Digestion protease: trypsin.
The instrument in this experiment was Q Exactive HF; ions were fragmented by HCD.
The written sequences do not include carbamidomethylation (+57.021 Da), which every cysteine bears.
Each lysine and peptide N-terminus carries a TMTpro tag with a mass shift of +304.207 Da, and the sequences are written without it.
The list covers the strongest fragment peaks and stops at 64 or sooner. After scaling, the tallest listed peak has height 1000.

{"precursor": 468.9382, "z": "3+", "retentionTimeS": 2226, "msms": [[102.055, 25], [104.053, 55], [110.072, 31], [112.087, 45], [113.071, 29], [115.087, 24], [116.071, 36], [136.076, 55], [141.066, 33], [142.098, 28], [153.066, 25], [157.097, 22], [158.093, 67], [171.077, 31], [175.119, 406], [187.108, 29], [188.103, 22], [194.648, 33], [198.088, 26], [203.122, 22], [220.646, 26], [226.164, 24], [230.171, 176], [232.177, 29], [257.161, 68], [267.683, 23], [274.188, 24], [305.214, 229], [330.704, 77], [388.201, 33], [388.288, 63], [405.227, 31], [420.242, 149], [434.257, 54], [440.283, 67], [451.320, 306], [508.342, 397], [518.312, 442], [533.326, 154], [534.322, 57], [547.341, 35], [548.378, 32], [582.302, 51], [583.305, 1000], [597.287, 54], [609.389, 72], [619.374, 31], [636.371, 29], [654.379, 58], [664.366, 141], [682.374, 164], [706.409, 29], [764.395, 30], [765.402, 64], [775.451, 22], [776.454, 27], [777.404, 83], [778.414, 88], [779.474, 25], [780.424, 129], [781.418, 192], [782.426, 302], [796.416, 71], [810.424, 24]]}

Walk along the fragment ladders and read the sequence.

Taking the precursor at m/z 468.9382 with its charge of 3+, we get a neutral mass of 1403.793 Da.

In the y series, reading runs from the C-terminus and begins at water plus a proton (19.018):
y1 451.320: +432.302 = K(+304.21)
y2 508.342: +57.022 = G
y3 609.389: +101.047 = T
Step from the final y ion to the whole peptide (MH+): 795.41 = unidentified residues

The b ions, taken from the N-terminus, build up from a proton (1.007):
b2 583.305: +582.298 = a gap, perhaps D + Y, or F + M, or M + M(+15.99), after taking off the terminal +304.21
b3 682.374: +99.069 = V
b4 796.416: +114.042 = N
Subtract the last b ion from the whole peptide (MH+, less water): 590.37 = unidentified residues

So far the sequence reads {582.298}VNTGK, with masses in place of the unread parts.

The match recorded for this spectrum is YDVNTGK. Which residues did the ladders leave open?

582.298: [TMTpro]-YD, 582.297 by calculation
The whole peptide comes to 1403.791 Da, against 1403.793 measured.

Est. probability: 0.95
Peak labels:
| m/z | ion |
|---|---|
| 451.320 | y1 |
| 226.164 | y1^2+ |
| 508.342 | y2 |
| 609.389 | y3 |
| 583.305 | b2 |
| 682.374 | b3 |
| 796.416 | b4 |
| 706.409 | y4-NH3 |
| 664.366 | b3-H2O |
| 440.283 | a1 |
| 654.379 | a3 |
| 136.076 | imm(Y) |
| 305.214 | tag ion |